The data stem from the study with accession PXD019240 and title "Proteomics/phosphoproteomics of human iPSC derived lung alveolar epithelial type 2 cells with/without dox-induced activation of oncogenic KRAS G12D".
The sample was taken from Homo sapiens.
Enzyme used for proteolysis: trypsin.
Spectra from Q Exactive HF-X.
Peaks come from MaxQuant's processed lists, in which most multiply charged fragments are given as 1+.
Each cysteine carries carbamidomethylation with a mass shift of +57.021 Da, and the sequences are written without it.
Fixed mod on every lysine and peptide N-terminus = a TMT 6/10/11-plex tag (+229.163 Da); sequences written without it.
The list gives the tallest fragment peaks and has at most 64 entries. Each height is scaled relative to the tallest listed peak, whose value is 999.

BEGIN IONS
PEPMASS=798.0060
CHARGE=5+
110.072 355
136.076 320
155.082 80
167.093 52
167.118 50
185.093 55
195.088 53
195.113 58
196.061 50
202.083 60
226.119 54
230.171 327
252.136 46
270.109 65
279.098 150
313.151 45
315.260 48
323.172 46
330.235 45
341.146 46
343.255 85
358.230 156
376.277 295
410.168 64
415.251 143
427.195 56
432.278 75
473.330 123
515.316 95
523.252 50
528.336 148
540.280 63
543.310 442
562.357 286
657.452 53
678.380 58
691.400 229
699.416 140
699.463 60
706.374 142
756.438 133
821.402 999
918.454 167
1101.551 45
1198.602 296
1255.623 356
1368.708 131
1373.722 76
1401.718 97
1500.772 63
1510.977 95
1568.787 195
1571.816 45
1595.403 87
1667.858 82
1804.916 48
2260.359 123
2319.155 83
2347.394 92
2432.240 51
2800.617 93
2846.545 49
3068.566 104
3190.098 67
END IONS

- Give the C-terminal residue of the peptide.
  K = lysine.

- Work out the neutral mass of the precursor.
  By the relation M = (m/z − 1.00728) × 5, M is 3984.994 Da.

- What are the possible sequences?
  QGQYDPPPGASNILGLEASGHVAELGPGCQGHWK (very strong, 99%)

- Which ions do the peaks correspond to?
  821.402 = b5; 543.310 = b3; 1255.623 = y9; 110.072 = immonium H; 230.171 = tag ion; 136.076 = immonium Y; 1198.602 = y8; 376.277 = y1; 562.357 = y2; 1568.787 = y12; 918.454 = b6; 358.230 = b1; 279.098 = internal-YD; 415.251 = b2; 706.374 = b4; 699.416 = y3; 756.438 = y4; 1368.708 = y10; 3068.566 = y28; 515.316 = a3; 2319.155 = b21; 1667.858 = b14; 155.082 = internal-PG; 540.280 = internal-PGASNI; 202.083 = internal-SN; 195.113 = internal-PP; 678.380 = a4; 427.195 = internal-PGASN; 226.119 = internal-PGA; 195.088 = internal-GH; 167.093 = internal-GH-CO; 2432.240 = y21; 167.118 = internal-PP-CO; 1804.916 = y14; 252.136 = internal-PPG; 323.172 = internal-PPGA; 313.151 = internal-PGAS; 1101.551 = y7; 330.235 = a1

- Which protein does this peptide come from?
  Quinone oxidoreductase PIG3 (TP53I3, Q53FA7), residues 48 to 81.

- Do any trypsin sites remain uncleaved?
  Zero missed sites.

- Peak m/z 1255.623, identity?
  Peak at m/z 1255.623, assigned y9: the last 9 residues (GPGCQGHWK), charge 1+.

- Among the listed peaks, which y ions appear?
  y1, y2, y3, y4, y7, y8, y9, y10, y12, y14, y21 and y28.